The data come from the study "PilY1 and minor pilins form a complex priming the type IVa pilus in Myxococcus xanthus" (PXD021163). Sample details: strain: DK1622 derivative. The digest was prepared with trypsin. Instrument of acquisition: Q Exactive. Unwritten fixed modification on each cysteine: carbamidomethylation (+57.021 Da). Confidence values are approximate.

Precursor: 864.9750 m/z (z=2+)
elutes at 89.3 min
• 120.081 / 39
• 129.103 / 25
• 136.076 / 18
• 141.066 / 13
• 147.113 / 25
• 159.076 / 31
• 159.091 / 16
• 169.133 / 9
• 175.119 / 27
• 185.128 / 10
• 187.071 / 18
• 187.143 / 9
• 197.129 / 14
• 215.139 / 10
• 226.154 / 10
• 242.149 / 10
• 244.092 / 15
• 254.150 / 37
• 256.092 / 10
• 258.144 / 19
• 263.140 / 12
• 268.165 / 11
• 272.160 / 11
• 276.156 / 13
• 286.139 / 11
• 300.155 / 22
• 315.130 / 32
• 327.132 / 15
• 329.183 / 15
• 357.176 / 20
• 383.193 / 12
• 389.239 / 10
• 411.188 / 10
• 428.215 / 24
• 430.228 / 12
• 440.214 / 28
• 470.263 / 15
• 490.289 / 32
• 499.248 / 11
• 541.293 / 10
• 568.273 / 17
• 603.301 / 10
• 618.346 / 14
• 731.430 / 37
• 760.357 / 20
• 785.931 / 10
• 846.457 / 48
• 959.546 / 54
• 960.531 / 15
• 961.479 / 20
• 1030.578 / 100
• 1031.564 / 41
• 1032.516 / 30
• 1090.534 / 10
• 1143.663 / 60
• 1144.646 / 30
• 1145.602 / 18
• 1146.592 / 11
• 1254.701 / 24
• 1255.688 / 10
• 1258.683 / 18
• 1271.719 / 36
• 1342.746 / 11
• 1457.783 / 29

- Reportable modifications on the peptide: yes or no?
  Yes. Modification(s): deamidation on N4.

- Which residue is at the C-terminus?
  Lysine [K].

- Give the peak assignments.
  147.113: y1 | 276.156: y2 | 389.239: y3 | 490.289: y4 | 618.346: y5 | 731.430: y6 | 846.457: y7 | 959.546: y8 | 1030.578: y9 | 1143.663: y10 | 1271.719: y11 | 1342.746: y12 | 1457.783: y13 | 785.931: y14(2+) | 159.076: b2 | 272.160: b3 | 129.103: y1-H2O | 258.144: y2-H2O | 1254.701: y11-NH3 | 141.066: b2-H2O | 254.150: b3-H2O | 440.214: b5-H2O | 568.273: b6-H2O | 185.128: int. LA | 187.071: int. N[+0.9840]A | 187.143: int. TL-CO | 197.129: int. TL-H2O | 215.139: int. TL | 242.149: int. QL | 300.155: int. LN[+0.9840]A | 315.130: int. N[+0.9840]AQ | 357.176: int. DLQ | 428.215: int. LN[+0.9840]AQ | 470.263: int. LDLQ

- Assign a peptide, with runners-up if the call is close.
  GTLN[+0.9840]AQLALDLQTLEK
Match confidence: high

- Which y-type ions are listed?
  y1, y2, y3, y4, y5, y6, y7, y8, y9, y10, y11, y12, y13 and y14.

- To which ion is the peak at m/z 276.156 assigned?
  m/z 276.156 represents y2, namely the last 2 residues (EK), charge 1+.

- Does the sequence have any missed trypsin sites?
  No, none.